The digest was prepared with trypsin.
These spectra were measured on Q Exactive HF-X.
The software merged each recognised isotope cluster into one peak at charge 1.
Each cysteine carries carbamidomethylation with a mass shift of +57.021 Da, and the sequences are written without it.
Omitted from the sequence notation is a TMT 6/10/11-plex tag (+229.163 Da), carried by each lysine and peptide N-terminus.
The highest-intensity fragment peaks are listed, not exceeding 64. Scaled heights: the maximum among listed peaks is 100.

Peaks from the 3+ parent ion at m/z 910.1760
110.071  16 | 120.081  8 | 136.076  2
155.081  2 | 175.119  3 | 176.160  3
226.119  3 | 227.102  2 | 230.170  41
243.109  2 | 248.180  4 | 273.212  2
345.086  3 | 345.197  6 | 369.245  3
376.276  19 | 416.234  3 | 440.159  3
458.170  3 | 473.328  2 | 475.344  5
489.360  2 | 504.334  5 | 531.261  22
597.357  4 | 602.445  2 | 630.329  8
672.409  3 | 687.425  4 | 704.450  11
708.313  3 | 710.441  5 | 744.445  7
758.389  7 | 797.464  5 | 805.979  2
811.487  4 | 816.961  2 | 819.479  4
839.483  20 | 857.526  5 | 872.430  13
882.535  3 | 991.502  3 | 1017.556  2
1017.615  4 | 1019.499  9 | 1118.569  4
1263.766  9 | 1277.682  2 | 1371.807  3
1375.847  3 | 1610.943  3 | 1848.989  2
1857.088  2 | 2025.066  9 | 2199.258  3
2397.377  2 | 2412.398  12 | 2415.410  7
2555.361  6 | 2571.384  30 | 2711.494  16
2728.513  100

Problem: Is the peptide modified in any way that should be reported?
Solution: No, none to report.

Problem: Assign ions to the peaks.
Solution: y_1 +K (376.276), y_2 +Q (504.334), y_4 +SI (704.450), y_5 +D (819.479), y_7 +SK (1263.766), y_10 +SFI (1610.943), y_10(2+) (805.979), y_12 +FV (1857.088), b_1 +D (345.197), b_2 +A (416.234), b_3 +D (531.261), b_4 +V (630.329), b_5 +Q (758.389), b_6 +N (872.430), b_7 +F (1019.499), b_8 +V (1118.569), b_14 (2025.066), y_4-17 (687.425), y_10-17(2+) (797.464), a_7 (991.502), precursor (2728.513), Imm-F (120.081), tag ion (230.170)

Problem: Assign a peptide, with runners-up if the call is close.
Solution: DADVQNFVSFISKDSIQK
Estimated probability: 99%
Close rivals: n/a

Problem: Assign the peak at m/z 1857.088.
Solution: m/z 1857.088, ion y_12, the last 12 residues (FVSFISKDSIQK), charge 1+.

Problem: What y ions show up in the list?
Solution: y1, y2, y4, y5, y7, y10 and y12.

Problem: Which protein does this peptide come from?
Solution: Enoyl-CoA delta isomerase 1, mitochondrial (ECI1, P42126), residues 271 to 288.

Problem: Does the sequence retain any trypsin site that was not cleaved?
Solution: The peptide has 1, after K13.